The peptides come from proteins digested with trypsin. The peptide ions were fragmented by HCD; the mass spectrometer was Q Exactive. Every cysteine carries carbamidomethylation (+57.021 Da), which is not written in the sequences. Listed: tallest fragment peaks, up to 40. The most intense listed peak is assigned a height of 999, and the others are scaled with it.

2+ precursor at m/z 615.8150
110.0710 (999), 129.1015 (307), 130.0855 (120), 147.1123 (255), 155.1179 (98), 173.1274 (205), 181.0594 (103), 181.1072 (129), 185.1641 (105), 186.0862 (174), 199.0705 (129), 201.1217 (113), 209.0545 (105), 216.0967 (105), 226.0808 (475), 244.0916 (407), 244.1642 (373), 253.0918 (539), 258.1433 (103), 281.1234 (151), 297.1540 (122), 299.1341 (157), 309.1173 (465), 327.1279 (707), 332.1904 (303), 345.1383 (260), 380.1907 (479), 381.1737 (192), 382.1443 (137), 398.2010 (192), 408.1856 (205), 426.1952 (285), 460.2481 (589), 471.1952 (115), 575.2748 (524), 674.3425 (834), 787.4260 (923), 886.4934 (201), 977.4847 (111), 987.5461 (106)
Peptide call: ENTVIVDGAGQK
Estimated confidence: almost certain
Modified residues: none
Theoretical neutral mass: 1229.6252 Da
Explained intensity: 59%
Cleavages seen: 8 of 11
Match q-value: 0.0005
Ion assignments:
147.1123 → y1
332.1904 → y3
460.2481 → y5
575.2748 → y6
674.3425 → y7
787.4260 → y8
886.4934 → y9
987.5461 → y10
244.0916 → b2
345.1383 → b3
129.1015 → y1-H2O
130.0855 → y1-NH3
258.1433 → y2-NH3
226.0808 → b2-H2O
327.1279 → b3-H2O
426.1952 → b4-H2O
216.0967 → a2
173.1274 → TV-CO internal
186.0862 → GQ internal
201.1217 → TV internal